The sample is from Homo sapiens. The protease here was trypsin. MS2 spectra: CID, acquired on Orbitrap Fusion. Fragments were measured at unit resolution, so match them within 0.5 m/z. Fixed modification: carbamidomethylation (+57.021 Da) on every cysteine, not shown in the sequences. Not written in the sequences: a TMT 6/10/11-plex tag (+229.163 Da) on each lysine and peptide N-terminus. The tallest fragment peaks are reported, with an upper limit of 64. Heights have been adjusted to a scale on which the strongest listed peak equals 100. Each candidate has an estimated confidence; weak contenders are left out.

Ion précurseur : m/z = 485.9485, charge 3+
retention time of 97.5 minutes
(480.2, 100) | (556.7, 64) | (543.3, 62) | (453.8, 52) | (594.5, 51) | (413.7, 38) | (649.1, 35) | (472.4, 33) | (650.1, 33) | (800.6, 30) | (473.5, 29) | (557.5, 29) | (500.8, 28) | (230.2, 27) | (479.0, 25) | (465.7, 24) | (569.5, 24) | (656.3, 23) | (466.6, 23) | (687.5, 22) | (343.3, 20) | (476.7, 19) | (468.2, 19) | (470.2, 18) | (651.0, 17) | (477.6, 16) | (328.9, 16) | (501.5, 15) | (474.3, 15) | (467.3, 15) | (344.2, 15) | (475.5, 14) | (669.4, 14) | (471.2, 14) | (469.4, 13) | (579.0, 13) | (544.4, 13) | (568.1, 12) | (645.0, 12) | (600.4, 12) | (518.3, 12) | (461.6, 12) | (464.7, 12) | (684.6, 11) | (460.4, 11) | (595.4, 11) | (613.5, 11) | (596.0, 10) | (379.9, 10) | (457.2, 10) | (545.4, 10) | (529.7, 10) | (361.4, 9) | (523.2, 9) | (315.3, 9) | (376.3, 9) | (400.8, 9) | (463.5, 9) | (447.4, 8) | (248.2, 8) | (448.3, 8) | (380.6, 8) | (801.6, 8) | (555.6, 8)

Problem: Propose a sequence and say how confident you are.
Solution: LVTGSLIACHR (prob. 0.99)

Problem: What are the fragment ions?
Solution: 315.3 -> a1, 328.9 -> y5^2+, 343.3 -> b1, 400.8 -> b6^2+, 472.4 -> y3, 480.2 -> p-H2O^3+, 543.3 -> y4, 544.4 -> y4 M+1, 600.4 -> b4, 656.3 -> y5, 687.5 -> b5, 800.6 -> b6, 801.6 -> b6 M+1

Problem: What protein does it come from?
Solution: Ubiquitin carboxyl-terminal hydrolase 24 (USP24, Q9UPU5), residues 671 to 681.

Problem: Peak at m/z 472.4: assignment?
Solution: Assignment for m/z 472.4: y3, i.e. the last 3 residues (CHR), charge 1+.

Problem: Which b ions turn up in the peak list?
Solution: b1, b4, b5 and b6.

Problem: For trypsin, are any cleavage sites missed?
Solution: No.